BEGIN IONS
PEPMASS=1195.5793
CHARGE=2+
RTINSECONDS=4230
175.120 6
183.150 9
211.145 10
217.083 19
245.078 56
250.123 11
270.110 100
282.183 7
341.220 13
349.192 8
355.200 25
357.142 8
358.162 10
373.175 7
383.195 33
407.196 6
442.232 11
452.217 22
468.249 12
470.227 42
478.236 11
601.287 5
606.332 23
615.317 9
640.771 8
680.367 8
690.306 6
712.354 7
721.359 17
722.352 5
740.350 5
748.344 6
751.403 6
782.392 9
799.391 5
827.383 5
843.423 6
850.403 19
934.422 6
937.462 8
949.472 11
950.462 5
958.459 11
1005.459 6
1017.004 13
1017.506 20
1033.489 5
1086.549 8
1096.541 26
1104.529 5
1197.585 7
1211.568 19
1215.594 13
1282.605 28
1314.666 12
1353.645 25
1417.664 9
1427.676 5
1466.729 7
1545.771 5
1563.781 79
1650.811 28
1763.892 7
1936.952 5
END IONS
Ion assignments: 250.12 [y2+], 349.19 [y3+], 478.24 [y4+], 606.33 [y5+], 721.36 [y6+], 850.40 [y7+], 949.47 [y8+], 1096.54 [y9+], 1211.57 [y10+], 1282.61 [y11+], 1353.65 [y12+], 1466.73 [y13+], 1563.78 [y14+], 782.39 [y14++], 1650.81 [y15+], 1763.89 [y16+], 1017.00 [y19++], 245.08 [b2+], 358.16 [b3+], 740.35 [b7+], 827.38 [b8+], 1545.77 [y14-H2O+], 217.08 [a2+], 712.35 [a7+], 799.39 [a8+], 183.15 [internal LP-CO], 211.15 [internal LP], 270.11 [internal PGD], 282.18 [internal PLA], 373.18 [internal EDK], 383.20 [internal LPGD], 468.25 [internal PLAAD], 470.23 [internal PGDLS], 615.32 [internal PLAADF], 1017.51 [y19++ M+1]
Top candidate: DELPGDLSPLAADFVEDKEVCK (99%)
Modifications: none
Theoretical neutral mass: 2389.1359 Da
Precursor error: +3.4 ppm
Share of listed intensity explained: 74%
Taxon: Zalophus californianus
Residues whose order the peaks leave open: D1-E2, P4-D6, C21-K22

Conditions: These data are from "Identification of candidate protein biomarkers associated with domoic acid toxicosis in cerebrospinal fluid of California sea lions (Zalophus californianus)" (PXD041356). Sample organism: Zalophus californianus. Sample details: material: cerebrospinal fluid; setting: stranded animals in rehabilitation, collected post-mortem. The digest was prepared with trypsin. Instrument: Orbitrap Fusion Lumos.